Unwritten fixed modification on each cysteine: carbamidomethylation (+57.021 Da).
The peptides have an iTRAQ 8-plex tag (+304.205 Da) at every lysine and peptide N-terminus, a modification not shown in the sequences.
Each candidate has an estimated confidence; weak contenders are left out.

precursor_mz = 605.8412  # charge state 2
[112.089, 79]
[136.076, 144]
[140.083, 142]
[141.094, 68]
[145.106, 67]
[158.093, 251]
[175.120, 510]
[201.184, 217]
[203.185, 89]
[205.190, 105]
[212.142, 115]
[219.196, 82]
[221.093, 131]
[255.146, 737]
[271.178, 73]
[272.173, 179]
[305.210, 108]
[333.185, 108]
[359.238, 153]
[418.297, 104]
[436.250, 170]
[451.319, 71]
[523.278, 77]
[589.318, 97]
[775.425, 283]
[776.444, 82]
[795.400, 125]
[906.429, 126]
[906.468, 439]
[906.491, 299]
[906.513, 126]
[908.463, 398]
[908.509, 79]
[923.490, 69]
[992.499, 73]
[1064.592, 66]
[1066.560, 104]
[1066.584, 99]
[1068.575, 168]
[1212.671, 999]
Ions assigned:
* 175.12 = y1
* 775.43 = y7
* 158.09 = y1-NH3
* 436.25 = b1
* 359.24 = y3
* 305.21 = whole tag
* 523.28 = b2
* 271.18 = y2-NH3
* 923.49 = b6
Interpretation: MSISEALR (99%)
Modified residues: only the fixed ones
Intensity explained: 23%
Bond coverage: 5 of 7
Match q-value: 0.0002
Protein: Epiplakin 1 (EPPK1, A0ABI7VST6)
Location: 1589-1596
Precursor neutral mass: 1209.668 Da

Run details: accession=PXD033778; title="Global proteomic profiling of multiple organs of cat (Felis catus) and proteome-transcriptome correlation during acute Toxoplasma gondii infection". The sample analysed here came from Felis catus. Sample details: time: 7 days post-infection. The protease here was trypsin. Spectrometer: TripleTOF 5600.